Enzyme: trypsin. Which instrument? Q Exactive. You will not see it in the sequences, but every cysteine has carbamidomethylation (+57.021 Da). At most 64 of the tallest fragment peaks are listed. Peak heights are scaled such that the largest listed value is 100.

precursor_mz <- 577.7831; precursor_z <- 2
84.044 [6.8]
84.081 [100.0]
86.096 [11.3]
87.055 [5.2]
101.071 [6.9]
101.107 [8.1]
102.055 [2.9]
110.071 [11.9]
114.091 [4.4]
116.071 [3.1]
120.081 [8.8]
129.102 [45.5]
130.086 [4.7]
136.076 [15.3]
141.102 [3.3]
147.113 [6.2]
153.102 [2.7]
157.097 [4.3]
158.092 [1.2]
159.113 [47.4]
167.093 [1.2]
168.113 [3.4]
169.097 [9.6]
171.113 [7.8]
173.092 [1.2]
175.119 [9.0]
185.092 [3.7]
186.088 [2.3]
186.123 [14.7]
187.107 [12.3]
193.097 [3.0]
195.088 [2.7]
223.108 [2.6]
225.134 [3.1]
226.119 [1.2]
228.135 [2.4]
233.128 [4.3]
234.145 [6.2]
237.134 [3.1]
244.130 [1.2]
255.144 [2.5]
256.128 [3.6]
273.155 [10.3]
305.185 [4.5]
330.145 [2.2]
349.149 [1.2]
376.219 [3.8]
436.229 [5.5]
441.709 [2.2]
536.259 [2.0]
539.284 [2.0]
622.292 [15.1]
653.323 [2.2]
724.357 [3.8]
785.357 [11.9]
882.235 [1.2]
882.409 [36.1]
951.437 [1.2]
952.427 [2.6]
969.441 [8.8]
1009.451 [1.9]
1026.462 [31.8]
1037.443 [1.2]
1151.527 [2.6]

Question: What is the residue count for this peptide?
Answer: Residue count: 10.

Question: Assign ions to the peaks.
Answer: 175.12 = y1 +R, 436.23 = y3 +NF, 622.29 = y5 +GE, 785.36 = y6 +Y, 882.41 = y7 +P, 441.71 = y7++, 969.44 = y8 +S, 1026.46 = y9 +G, 186.12 = b2 +KG, 273.16 = b3 +S, 158.09 = y1-NH3, 951.44 = y8-H2O, 168.11 = b2-H2O, 169.10 = b2-NH3, 255.14 = b3-H2O, 256.13 = b3-NH3, 101.11 = a1, 84.04 = imm. E-H2O, 84.08 = imm. K-NH3, 87.06 = imm. N, 102.06 = imm. E, 120.08 = imm. F, 136.08 = imm. Y

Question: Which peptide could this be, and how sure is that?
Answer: KGSPYGENFR
P(correct): 0.99
Runners-up: none in contention

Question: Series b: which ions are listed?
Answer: b2 and b3.

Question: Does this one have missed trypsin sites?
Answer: Cleavage did not occur after K1; the total is 1.

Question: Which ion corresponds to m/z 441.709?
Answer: The identity of the m/z 441.709 peak is y7++: the last 7 residues (PYGENFR), charge 2+.